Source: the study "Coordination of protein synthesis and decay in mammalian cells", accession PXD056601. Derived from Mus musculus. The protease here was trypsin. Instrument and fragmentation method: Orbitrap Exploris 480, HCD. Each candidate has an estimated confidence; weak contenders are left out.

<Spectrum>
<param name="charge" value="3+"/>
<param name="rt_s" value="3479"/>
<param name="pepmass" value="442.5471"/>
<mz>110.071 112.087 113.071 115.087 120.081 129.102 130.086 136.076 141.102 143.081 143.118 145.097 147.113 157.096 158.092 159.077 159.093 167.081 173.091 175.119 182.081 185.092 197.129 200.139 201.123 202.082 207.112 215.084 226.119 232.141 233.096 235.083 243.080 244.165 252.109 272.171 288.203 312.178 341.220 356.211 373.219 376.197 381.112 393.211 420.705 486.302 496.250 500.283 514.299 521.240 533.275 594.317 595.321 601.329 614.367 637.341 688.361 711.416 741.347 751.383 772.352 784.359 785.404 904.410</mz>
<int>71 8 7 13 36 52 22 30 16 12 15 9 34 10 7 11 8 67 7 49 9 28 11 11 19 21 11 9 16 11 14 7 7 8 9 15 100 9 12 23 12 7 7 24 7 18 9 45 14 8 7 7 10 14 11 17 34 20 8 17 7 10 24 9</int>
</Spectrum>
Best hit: EMSNINHPDIR 99%
PTMs: none; Intensity explained: 30%; Bond coverage: 6 of 10; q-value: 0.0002; From protein: Protein MON2 homolog (Mon2, Q80TL7); Residues: 869-879; Measured neutral mass: 1324.619 Da; Order taken from the database: E1-M2, S3-I5, P8-D9
Labelled peaks: imm(H) 110.071, imm(R-NH3) 112.087, y1-NH3 158.092, y1 175.119, a2 233.096, b2-H2O 243.080, y2 288.203, y6++ 376.197, y4 500.283, y9++ 533.275, y5 637.341, y6 751.383